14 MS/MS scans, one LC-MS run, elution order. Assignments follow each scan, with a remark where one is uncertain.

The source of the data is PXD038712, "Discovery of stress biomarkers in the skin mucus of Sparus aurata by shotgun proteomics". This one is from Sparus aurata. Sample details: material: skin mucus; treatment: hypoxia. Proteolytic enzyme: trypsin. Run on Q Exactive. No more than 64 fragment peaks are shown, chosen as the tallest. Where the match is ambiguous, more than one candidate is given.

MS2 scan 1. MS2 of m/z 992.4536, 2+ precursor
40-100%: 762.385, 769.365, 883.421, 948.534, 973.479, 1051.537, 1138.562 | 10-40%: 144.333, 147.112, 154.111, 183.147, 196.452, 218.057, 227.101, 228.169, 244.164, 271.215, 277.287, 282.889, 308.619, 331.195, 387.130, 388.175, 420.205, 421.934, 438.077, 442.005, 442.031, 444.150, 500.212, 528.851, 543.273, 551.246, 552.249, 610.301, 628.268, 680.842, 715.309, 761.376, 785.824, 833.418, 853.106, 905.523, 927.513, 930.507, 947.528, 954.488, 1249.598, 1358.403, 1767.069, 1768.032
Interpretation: GC[Carbamidomethyl]PEC[Carbamidomethyl]LQSPGKPEPDSPK isolated at M+1 (confidence 0.99)
Source protein: Tripartite motif containing 16 (trim16, A0A671XPR1)
Interpreted peaks:
mz,ion
147.112,y1
218.057,b2
244.164,y2
331.195,y3
387.130,internal C[Carbamidomethyl]PE
444.150,b4
500.212,internal PEC[Carbamidomethyl]L
543.273,y5
628.268,internal PEC[Carbamidomethyl]LQ
761.376,y14-H2O 2+
769.365,y7
883.421,y16 2+
954.488,y9
1051.537,y10
1138.562,y11
1249.598,y12-NH3

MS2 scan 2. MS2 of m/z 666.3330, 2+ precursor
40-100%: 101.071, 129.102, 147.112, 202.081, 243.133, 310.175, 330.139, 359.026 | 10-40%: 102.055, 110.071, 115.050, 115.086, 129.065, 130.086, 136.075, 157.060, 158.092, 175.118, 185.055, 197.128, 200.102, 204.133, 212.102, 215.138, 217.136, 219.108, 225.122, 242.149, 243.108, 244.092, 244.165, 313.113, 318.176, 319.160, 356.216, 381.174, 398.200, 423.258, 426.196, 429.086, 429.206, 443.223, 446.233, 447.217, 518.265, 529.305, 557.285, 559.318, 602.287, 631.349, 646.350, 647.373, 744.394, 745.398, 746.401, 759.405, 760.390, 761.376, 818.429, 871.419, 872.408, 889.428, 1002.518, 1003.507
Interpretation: SNQLENSIQNGK (confidence 0.99)
Source protein: Periplakin (PPL, A0A671V0I1)
Interpreted peaks:
mz,ion
101.071,imm(Q)
102.055,imm(E)
129.102,y1-H2O
130.086,y1-NH3
147.112,y1
185.055,b2-NH3
202.081,b2
204.133,y2
313.113,b3-NH3
318.176,y3
330.139,b3
426.196,b4-NH3
429.206,y4-NH3
443.223,b4
446.233,y4
559.318,y5
646.350,y6
760.390,y7
871.419,y8-H2O
872.408,y8-NH3
889.428,y8
1002.518,y9

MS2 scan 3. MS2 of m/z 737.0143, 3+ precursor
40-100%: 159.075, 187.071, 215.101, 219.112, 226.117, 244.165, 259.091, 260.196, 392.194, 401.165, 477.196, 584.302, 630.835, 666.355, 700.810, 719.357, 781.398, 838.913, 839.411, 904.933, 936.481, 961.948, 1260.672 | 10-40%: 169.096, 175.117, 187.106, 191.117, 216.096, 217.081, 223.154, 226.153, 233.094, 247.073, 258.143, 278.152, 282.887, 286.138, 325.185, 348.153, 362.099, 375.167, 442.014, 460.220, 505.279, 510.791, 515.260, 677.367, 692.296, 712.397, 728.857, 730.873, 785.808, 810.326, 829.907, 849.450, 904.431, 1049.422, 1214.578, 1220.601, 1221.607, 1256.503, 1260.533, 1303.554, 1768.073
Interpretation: ADVDMDTEAPQVSHKPGGEPK isolated at M+1 (confidence 0.99)
Source protein: Cytoplasmic dynein 1 heavy chain 1 (DYNC1H1, A0A671V6I0)
Interpreted peaks:
mz,ion
159.075,a2
169.096,internal AP
187.071,b2
187.106,y3 2+
215.101,internal DV
217.081,internal DT
226.117,internal PQ
226.153,y2-H2O
244.165,y2
247.073,internal DM
258.143,a3
286.138,b3
325.185,internal PQV
362.099,internal DMD
401.165,b4
584.302,y6
630.835,y12 2+
666.355,y13 2+
677.367,internal PQVSHK
712.397,y7
730.873,y14 2+
781.398,y15 2+
829.907,y16-H2O 2+
838.913,y16 2+
839.411,y16 2+ iso1
849.450,y8
904.431,y17 2+
904.933,y17 2+ iso1
936.481,y9
961.948,y18 2+
1260.672,y12

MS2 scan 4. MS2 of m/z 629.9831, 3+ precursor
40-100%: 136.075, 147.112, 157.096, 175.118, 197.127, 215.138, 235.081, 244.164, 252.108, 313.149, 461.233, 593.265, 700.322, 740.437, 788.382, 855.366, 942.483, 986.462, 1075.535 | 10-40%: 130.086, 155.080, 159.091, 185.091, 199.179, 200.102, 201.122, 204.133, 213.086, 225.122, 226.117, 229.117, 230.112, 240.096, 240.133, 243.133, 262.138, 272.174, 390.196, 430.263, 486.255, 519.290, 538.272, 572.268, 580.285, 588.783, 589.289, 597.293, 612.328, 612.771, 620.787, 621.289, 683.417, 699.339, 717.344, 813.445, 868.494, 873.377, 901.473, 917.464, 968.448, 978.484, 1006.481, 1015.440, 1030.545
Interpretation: ELEEKEDILAQQAQDK isolated at M+1 (confidence 0.99)
Source protein: CAP-Gly domain containing linker protein 1 (CLIP1, A0A671VVG4)
Interpreted peaks:
mz,ion
130.086,y1-NH3
147.112,y1
215.138,a2
225.122,b2-H2O
243.133,b2
262.138,y2
390.196,y3
461.233,y4
486.255,internal KEDI
572.268,y5-NH3
589.289,y5
699.339,y6-H2O
700.322,y6-NH3
717.344,y6
788.382,y7
855.366,b7-H2O
873.377,b7
901.473,y8
968.448,b8-H2O
986.462,b8

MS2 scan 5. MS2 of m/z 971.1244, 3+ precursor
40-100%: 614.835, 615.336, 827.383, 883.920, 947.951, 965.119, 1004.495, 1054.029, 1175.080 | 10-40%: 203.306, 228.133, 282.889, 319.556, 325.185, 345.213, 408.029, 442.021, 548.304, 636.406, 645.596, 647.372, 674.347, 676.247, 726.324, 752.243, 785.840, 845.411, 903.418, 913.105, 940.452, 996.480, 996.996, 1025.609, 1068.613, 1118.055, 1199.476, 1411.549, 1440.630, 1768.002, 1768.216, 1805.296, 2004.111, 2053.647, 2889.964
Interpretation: SSSDGQNQVLQIGRPHSTDNDEELQR isolated at M+1 (confidence 0.90)
Source protein: TGF-beta-activated kinase 1 and MAP3K7-binding protein 1 (TAB1, A0A671W5R9)
Interpreted peaks:
mz,ion
228.133,internal QV
674.347,y5
676.247,b7
827.383,y14 2+
883.920,y15 2+
903.418,y7
947.951,y16 2+
965.119,precursor-NH3 3+
1054.029,y18 2+
1118.055,y19 2+
1175.080,y20 2+
1440.630,y12

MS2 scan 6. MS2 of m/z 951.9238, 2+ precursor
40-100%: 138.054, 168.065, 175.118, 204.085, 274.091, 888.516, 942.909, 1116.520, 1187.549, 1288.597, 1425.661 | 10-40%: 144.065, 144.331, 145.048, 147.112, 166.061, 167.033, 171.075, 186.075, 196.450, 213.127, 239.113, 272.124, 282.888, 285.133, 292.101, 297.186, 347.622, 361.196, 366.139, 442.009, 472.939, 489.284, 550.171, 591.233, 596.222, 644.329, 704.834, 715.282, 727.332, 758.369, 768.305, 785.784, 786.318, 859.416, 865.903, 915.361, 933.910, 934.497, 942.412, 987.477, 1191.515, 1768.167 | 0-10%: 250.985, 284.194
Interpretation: AGSC[Carbamidomethyl]THTAEQTNPWWR isolated at M+1 (confidence 0.99)
Interpreted peaks:
mz,ion
175.118,y1
361.196,y2
596.222,b6-H2O
644.329,y4
715.282,b7
758.369,y5
768.305,b8-H2O
786.318,b8
859.416,y6
915.361,b9
942.412,precursor-H2O 2+
942.909,precursor-NH3 2+
987.477,y7
1116.520,y8
1187.549,y9
1288.597,y10
1425.661,y11

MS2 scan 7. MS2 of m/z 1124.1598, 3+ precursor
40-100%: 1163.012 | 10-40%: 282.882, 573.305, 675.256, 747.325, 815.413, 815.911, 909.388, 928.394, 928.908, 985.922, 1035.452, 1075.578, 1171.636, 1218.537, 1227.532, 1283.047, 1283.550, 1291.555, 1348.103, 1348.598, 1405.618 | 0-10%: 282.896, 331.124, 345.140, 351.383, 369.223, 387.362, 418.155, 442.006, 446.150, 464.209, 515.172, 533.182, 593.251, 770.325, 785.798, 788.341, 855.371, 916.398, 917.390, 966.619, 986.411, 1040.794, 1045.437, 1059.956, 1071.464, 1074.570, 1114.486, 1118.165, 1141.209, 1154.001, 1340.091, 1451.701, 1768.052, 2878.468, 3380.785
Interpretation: AASDSQDLQEPSAVDFTNPRDTDSTQESSDR isolated at M+1 (confidence 0.90)
Source protein: Interleukin 16 (IL16, A0A671TQB0)
Interpreted peaks:
mz,ion
331.124,internal DSQ
345.140,b4
418.155,internal SDSQ
446.150,internal DSQD
464.209,y4
593.251,y5
675.256,b7
747.325,y13 2+
770.325,b8-H2O
788.341,b8
909.388,y8
916.398,b9
985.922,y17 2+
1035.452,y18 2+
1045.437,b10
1114.486,y20 2+
1154.001,y21-H2O 2+
1163.012,y21 2+
1218.537,y22-H2O 2+
1227.532,y22 2+
1283.047,y23-NH3 2+
1283.550,y23-NH3 2+ iso1
1291.555,y23 2+
1348.103,y24 2+
1348.598,y24 2+ iso1
1405.618,y25 2+

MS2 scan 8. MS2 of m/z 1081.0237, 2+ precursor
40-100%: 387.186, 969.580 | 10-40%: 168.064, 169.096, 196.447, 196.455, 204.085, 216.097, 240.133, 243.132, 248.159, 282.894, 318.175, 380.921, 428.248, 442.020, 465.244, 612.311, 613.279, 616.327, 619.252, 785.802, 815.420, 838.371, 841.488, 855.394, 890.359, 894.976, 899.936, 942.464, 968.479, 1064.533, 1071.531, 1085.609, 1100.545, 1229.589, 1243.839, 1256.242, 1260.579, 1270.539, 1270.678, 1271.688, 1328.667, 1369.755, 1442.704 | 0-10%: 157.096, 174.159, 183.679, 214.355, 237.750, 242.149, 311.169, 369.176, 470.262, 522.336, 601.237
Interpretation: SGLEEDC[Carbamidomethyl]VWDPNRIQITK isolated at M+1 (confidence 0.85)
Interpreted peaks:
mz,ion
240.133,b3-H2O
248.159,y2
369.176,b4-H2O
387.186,b4
890.359,b8
969.580,y8
1270.678,y10
1271.688,y10 iso1
1369.755,y11

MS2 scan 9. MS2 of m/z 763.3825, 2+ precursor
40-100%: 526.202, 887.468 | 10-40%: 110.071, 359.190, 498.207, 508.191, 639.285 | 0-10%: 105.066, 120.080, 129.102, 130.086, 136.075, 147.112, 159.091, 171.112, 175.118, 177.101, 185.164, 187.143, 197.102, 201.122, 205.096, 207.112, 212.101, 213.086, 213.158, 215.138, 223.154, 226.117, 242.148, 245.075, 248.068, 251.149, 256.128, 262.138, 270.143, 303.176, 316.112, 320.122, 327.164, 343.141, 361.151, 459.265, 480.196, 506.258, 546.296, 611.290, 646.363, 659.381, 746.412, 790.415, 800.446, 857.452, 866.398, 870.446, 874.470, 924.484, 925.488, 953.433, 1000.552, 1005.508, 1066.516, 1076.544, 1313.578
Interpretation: FN[Ammonia-loss]GSHIPGSPFQVR (confidence 0.35)
Interpreted peaks:
mz,ion
110.071,imm(H)
120.080,imm(F)
175.118,y1
223.154,internal HI-CO
251.149,internal HI
498.207,a5
508.191,b5-H2O
526.202,b5
611.290,a6
639.285,b6
646.363,y5
790.415,y7
870.446,y8-NH3
887.468,y8
1000.552,y9

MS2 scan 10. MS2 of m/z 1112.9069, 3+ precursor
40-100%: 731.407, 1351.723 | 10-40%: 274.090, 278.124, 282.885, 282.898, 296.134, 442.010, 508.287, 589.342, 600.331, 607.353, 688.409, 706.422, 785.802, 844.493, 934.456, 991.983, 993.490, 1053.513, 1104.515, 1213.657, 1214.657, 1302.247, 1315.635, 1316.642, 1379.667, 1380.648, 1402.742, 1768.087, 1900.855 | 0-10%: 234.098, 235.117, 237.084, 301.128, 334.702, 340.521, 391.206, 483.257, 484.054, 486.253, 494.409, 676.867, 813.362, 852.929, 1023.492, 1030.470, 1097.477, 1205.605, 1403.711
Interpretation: GHTLVVVPHLTESYGQDTSTPSNAIPLC[Carbamidomethyl]TLK isolated at M+1 (confidence 0.60)
Interpreted peaks:
mz,ion
235.117,internal PH
278.124,b3-H2O
296.134,b3
391.206,b4-H2O
483.257,internal PSNAI
508.287,b5
589.342,b6-H2O
607.353,b6
676.867,b13-H2O 2+
688.409,b7-H2O
706.422,b7
731.407,y6
844.493,y7
1053.513,b20-NH3 2+
1213.657,y11
1214.657,y11 iso1
1315.635,y24 2+

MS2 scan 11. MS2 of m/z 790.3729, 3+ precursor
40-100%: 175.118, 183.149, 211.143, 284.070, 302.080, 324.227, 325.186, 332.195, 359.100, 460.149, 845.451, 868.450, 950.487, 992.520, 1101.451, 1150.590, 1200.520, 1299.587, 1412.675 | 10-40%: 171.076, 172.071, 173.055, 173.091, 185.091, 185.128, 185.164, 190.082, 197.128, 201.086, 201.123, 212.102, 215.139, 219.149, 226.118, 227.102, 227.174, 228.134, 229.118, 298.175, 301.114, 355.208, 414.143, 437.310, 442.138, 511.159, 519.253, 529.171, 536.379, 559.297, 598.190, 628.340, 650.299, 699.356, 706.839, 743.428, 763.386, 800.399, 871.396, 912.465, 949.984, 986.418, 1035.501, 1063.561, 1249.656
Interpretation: C[Pyro-carbamidomethyl]SAGTSSPLLLVVDDTNHTQDR (confidence 0.70)
Interpreted peaks:
mz,ion
175.118,y1
284.070,b3-H2O
298.175,internal SPL
302.080,b3
324.227,internal PLL
359.100,b4
437.310,internal PLLL
442.138,b5-H2O
460.149,b5
519.253,y4
529.171,b6-H2O
536.379,internal PLLLV
650.299,y11 2+
706.839,y12 2+
763.386,y13 2+
868.450,y15 2+
871.396,y7
986.418,y8
1101.451,y9
1200.520,y10
1299.587,y11
1412.675,y12

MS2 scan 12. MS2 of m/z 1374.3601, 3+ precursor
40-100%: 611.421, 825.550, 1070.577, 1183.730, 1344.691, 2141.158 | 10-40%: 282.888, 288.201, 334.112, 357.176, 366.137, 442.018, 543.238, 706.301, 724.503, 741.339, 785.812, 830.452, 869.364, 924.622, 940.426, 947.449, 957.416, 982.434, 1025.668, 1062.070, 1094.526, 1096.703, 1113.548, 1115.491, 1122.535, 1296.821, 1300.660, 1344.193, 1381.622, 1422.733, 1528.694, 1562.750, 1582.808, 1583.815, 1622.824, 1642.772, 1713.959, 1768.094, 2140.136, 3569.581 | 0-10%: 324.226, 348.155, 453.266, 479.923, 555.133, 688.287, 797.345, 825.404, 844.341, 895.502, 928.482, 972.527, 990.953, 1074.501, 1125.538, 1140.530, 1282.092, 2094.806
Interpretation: DVAGEAYYPLLEDEQSSLPQSNSSNELSATVTLPLIIR isolated at M+1 (confidence 0.90)
Source protein: TBC domain-containing protein kinase-like protein (TBCK, A0A671X5P8)
Interpreted peaks:
mz,ion
288.201,y2
324.226,internal PLL
357.176,internal NEL
453.266,internal PLLE
543.238,b6
611.421,y5
688.287,b7-H2O
706.301,b7
724.503,y6
825.550,y7
869.364,b8
924.622,y8
1025.668,y9
1062.070,y20-NH3 2+
1070.577,y20 2+
1096.703,y10
1183.730,y11
1296.821,y12
1713.959,y16
2140.136,y20

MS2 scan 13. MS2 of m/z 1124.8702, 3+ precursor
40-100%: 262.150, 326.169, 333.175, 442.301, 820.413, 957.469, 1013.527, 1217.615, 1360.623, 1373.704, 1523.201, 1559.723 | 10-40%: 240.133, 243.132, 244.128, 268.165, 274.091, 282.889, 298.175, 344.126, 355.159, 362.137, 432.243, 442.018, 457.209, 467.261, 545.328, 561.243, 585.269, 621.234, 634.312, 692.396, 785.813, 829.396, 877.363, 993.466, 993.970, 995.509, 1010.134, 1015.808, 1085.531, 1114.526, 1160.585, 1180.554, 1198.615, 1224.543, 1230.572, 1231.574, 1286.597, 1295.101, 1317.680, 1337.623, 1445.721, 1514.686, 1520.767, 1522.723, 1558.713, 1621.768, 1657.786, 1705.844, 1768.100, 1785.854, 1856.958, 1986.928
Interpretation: MTEMQTEGQSTSELIGQFGVGFYSAFLVADK isolated at M+1 (confidence 0.90)
Interpreted peaks:
mz,ion
244.128,y2-H2O
333.175,y3
344.126,b3-H2O
362.137,b3
432.243,y4
545.328,y5
621.234,b5
692.396,y6
995.509,y9-H2O
1013.527,y9
1160.585,y10
1217.615,y11
1373.704,y13
1520.767,y14
1705.844,y16

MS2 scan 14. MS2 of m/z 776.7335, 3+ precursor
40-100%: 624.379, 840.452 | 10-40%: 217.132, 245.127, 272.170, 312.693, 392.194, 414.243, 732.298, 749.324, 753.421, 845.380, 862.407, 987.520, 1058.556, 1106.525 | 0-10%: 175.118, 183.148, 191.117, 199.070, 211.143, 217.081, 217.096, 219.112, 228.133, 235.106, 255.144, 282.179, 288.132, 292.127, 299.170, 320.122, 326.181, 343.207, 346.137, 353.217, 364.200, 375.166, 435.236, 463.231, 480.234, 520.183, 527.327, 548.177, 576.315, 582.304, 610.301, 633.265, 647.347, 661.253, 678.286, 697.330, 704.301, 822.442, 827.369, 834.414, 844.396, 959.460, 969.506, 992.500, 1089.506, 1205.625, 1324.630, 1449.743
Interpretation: N[Deamidated]GFM[Oxidation]NLALPFFAFSEPIAAPR isolated at M+1 (confidence 0.70); alternatively NGFM[Oxidation]NLALPFFAFSEPIAAPR isolated at M+2 (confidence 0.15)
Source protein: E1 ubiquitin-activating enzyme (uba1, A0A671UQN0)
Interpreted peaks under the best match:
mz,ion
175.118,y1
183.148,internal LP-CO
191.117,internal FA-CO
199.070,internal SE-H2O
211.143,internal LP
217.081,internal SE
217.096,internal FS-H2O
217.132,internal PF-CO
219.112,internal FA
228.133,internal NL
235.106,internal FS
245.127,internal PF
255.144,y2-NH3
272.170,y2
282.179,internal ALP
292.127,a3
299.170,internal NLA
312.693,y6 2+
320.122,b3
326.181,y3-NH3
343.207,y3
353.217,internal PIAA
375.166,internal M[Oxidation]NL
392.194,internal PFF
414.243,y4
463.231,internal PFFA
527.327,y5
610.301,internal PFFAF
624.379,y6
697.330,internal PFFAFS
753.421,y7
822.442,y8-H2O
840.452,y8
969.506,y9-H2O
987.520,y9
1058.556,y10
1205.625,y11
1449.743,y13